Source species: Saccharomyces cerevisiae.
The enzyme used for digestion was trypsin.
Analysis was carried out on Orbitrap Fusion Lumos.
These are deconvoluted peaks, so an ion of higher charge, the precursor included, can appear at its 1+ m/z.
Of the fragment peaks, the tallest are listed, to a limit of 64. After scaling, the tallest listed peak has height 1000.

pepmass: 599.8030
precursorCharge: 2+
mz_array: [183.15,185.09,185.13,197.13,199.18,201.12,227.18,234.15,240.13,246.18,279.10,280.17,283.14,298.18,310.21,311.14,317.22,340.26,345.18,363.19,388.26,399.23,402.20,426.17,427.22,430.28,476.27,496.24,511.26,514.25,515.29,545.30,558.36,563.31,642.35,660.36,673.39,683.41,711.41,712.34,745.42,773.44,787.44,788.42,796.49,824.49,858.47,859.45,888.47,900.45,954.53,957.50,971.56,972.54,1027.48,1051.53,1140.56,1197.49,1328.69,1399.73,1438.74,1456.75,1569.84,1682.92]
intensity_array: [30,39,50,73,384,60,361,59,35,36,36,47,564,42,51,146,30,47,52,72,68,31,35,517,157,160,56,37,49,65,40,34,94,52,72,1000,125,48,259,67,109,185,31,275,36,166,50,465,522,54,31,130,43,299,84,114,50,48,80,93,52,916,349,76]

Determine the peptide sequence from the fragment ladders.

Converting the precursor at m/z 599.8030 (2+) to neutral mass gives 1197.591 Da.

We read the y series from the C-terminus, starting from water plus a proton (19.018):
y2 234.15: +215.13 = tentatively K + S, order unknown
y3 363.19: +129.04 = E
y4 476.27: +113.08 = L/I
y5 563.31: +87.04 = S
y6 660.36: +97.05 = P
y7 773.44: +113.08 = L/I
y8 888.47: +115.03 = D
y9 1051.53: +163.06 = Y
Spacing between the final y ion and MH+: 147.07 = F

Take a proton (1.007) as the start and read the b series from the N-terminus:
b2 311.14: +310.13 = tentatively F + Y, order unknown
b3 426.17: +115.03 = D

The steps fix FYDLPSLE{215.13}, where a mass stands for residues that they leave open. Leu and Ile weigh the same, so both are written L.

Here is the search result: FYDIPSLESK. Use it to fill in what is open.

215.13: SK, 215.127 by calculation
The peptide's calculated mass is 1197.592 Da.

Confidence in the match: 99%
Fragment matches: [(234.15, "y2"), (363.19, "y3"), (476.27, "y4"), (563.31, "y5"), (660.36, "y6"), (773.44, "y7"), (888.47, "y8"), (1051.53, "y9"), (311.14, "b2"), (426.17, "b3"), (345.18, "y3-H2O"), (642.35, "y6-H2O"), (283.14, "a2"), (280.17, "int IPS-H2O"), (298.18, "int IPS"), (427.22, "int PSLE"), (514.25, "int PSLES")]